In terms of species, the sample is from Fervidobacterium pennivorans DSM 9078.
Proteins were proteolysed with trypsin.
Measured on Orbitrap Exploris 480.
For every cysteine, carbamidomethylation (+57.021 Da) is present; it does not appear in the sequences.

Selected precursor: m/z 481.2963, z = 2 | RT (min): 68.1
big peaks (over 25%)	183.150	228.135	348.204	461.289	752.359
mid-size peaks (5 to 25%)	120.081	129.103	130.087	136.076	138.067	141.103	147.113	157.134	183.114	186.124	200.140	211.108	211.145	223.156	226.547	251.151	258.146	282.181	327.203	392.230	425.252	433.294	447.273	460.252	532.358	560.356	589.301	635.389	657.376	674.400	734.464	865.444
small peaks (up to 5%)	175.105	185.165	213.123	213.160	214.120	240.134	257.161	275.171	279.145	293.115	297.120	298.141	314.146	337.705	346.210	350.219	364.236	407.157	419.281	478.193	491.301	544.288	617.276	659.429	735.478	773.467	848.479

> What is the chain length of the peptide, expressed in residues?
Number of residues: 9.

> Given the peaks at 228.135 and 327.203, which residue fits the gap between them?
Difference 99.068, in line with valine (V) (residue mass 99.068).

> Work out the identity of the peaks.
228.135 = b2 | 348.204 = PLH internal | 461.289 = PLHI internal | 560.356 = PLHIV internal | 635.389 = y6 | 211.108 = b2-NH3 | 425.252 = y4 | 200.140 = a2 | 674.400 = b6 | 734.464 = y7 | 447.273 = VPLH internal | 657.376 = b6-NH3 | 327.203 = b3 | 350.219 = HIV internal | 364.236 = LHI internal | 337.705 = b6++

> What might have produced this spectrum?
INVPLHIVG
Confidence: confident